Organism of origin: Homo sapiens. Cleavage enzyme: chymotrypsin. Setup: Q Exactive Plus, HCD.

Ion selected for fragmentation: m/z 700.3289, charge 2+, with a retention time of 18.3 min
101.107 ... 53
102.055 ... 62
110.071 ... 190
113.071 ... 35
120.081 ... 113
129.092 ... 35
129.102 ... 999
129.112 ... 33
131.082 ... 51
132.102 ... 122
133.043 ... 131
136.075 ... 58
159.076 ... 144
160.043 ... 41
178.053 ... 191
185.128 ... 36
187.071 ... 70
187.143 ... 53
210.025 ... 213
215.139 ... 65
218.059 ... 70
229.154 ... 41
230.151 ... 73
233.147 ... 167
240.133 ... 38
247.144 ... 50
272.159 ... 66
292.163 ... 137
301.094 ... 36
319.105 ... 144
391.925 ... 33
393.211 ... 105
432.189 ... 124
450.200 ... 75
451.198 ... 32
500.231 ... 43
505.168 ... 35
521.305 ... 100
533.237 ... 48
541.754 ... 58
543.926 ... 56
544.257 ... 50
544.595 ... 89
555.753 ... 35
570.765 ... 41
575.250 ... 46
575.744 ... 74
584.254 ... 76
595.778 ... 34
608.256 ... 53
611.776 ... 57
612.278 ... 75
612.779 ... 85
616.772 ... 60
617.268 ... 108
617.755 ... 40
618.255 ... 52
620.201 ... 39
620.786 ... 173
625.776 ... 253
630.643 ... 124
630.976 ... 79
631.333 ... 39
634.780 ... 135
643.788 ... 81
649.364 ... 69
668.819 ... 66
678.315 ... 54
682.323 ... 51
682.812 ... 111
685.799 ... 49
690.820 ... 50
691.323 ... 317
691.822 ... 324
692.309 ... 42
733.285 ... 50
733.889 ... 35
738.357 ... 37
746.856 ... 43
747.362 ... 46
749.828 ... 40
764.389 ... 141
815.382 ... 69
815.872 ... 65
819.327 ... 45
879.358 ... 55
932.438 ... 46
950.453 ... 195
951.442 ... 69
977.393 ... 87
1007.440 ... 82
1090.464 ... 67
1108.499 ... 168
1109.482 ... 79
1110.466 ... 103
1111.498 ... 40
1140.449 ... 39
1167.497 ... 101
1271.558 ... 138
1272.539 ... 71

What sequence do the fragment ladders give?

The precursor at m/z 700.3289 with charge 2+ has a neutral mass of 1398.643 Da.

Series: y; read from: C-terminus; start: water plus a proton (19.018):
y1 132.102: +113.084 = L/I
y2 233.147: +101.045 = T
y4 450.200: +217.053 = maybe C(+57.02) + G; order not shown
y? 879.358: +429.158 = an open gap
y? 1007.440: +128.082 = K
y? 1108.499: +101.059 = T
y? 1271.558: +163.059 = Y
How far from the last y ion to MH+? 128.09 = K

In the b series, reading runs from the N-terminus and begins at a proton (1.007):
b2 292.163: +291.156 = maybe K + Y; order not shown
b3 393.211: +101.048 = T
b4 521.305: +128.094 = K
b5 649.364: +128.059 = Q
b6 764.389: +115.025 = D
b? 950.453: +186.064 = maybe W, or A + D, or E + G; order not shown
b? 1167.497: +217.044 = maybe C(+57.02) + G; order not shown
How far from the last b ion to MH+ minus water? 214.14 = maybe L/I + T; order not shown

These steps get as far as KYTKQD[gap 186.064][gap 217.044]TL, leaving the gaps open. Read L as L or I.

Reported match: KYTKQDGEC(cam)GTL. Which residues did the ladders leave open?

Gap 186.064 -> GE (186.064)
Gap 217.044 -> C(cam)G (217.052)
The whole peptide comes to 1398.645 Da, against 1398.643 measured.

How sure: 99%
Peak assignments:
- y1, 132.102
- y2, 233.147
- y4, 450.200
- y8, 879.358
- y9, 1007.440
- y10, 1108.499
- y11, 1271.558
- b2, 292.163
- b3, 393.211
- b4, 521.305
- b5, 649.364
- b6, 764.389
- b8, 950.453
- b9^2, 555.753
- b10, 1167.497
- b10^2, 584.254
- b11^2, 634.780
- y2-H2O, 215.139
- y3-H2O, 272.159
- y4-H2O, 432.189
- y6-H2O, 618.255
- y7-H2O, 733.285
- y10-H2O, 1090.464
- b6-NH3, 747.362
- b8-H2O, 932.438
- b10-H2O^2, 575.250
- b10-NH3^2, 575.744
- b11-H2O^2, 625.776
- a1, 101.107
- prec-H2O^2, 691.323
- prec-NH3^2, 691.822
- internal C(cam)GT-H2O, 301.094
- internal C(cam)GT, 319.105
- Imm-E, 102.055
- Imm-C(cam), 133.043
- Imm-Y, 136.075